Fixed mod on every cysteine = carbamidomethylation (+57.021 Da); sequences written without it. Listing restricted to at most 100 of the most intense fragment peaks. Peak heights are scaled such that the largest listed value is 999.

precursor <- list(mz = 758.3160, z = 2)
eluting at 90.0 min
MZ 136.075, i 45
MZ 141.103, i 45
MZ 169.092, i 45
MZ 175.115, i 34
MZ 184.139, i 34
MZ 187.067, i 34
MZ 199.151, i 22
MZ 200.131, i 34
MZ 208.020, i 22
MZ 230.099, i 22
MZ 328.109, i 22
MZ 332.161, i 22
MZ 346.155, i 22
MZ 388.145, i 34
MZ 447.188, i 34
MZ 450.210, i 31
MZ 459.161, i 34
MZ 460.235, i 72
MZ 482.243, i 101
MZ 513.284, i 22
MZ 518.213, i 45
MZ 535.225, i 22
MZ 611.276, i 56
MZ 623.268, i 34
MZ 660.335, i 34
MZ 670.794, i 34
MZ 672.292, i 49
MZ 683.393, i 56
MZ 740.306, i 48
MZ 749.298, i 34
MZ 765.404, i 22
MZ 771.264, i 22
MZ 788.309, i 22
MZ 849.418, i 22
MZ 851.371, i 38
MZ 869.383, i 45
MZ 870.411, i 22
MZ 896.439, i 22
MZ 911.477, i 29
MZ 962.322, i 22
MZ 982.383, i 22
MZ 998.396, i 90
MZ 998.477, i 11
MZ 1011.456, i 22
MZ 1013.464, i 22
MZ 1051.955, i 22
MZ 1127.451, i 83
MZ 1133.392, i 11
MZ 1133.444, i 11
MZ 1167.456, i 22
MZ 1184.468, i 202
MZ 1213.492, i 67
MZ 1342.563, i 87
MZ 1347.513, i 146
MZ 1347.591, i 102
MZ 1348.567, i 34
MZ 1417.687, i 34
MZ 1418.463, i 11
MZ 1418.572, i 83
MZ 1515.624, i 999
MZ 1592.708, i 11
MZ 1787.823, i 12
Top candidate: PAYGEEEEESGYR, probability 0.99
Mods: none
Chemical formula: C64H90N16O27
Precursor error: +0.9 ppm
Bonds covered: 7 of 12
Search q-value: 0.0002
Precursor neutral mass: 1514.617 Da
Order not shown by the fragments: S10-R13
Assignments: 1515.62 = precursor, 1184.47 = y10, 1347.51 = y11, 482.24 = y4, 998.40 = y8, 1418.57 = y12, 1127.45 = y9, 611.28 = y5, 136.08 = imm(Y), 141.10 = a2, 749.30 = precursor-H2O²⁺, 332.16 = b3, 1167.46 = y10-NH3

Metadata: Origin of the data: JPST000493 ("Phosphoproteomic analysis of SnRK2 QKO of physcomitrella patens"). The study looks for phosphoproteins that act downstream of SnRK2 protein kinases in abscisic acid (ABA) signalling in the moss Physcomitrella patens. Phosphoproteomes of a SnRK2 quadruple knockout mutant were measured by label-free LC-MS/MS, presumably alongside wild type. Recorded for this sample: organism: Physcomitrella patens. The proteins were cleaved with trypsin. Data were collected on TripleTOF 5600.